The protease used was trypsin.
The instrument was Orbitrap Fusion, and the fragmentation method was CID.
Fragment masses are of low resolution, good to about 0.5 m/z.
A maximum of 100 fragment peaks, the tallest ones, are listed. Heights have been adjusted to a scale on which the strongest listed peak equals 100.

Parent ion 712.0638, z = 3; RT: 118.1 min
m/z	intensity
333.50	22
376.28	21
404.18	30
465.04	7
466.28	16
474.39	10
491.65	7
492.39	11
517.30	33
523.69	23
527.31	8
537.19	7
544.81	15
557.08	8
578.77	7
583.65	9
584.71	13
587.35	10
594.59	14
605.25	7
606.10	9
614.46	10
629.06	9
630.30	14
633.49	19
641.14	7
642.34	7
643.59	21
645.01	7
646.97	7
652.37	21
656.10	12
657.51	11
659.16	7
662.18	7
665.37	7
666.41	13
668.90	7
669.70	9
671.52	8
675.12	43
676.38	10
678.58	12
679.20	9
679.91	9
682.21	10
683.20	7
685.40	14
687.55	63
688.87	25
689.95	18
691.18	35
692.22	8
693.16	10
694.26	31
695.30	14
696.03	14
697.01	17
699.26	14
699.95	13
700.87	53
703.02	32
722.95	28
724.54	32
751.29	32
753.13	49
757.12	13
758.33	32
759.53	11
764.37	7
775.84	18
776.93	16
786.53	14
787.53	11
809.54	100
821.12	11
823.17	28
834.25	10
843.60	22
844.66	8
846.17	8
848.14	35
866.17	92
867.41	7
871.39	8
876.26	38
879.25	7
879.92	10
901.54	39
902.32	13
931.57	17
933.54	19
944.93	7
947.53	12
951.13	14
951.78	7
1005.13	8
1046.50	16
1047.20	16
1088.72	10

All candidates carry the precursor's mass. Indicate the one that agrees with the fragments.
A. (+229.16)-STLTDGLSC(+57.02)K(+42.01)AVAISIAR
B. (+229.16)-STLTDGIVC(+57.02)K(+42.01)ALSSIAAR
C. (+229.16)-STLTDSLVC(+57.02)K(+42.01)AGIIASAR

C ((+229.16)-STLTDSLVC(+57.02)K(+42.01)AGIIASAR). b and y ions matched in the spectrum: 6 for A, 4 for B and 21 for C.

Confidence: secure, 99%
Annotated peaks: y(4) (404.18), y(5) (517.30), y(6) (630.30), y(7) (687.55), y(8) (758.33), y(9)++ (465.04), y(10) (1088.72), y(10)++ (544.81), y(11)++ (594.59), y(13)++ (694.26), b(7) (947.53), b(8) (1046.50), b(10)++ (688.87), b(11)++ (724.54), b(12)++ (753.13), b(13)++ (809.54), b(14)++ (866.17), b(15)++ (901.54), b(16)++ (944.93), y(8) isotope (759.53)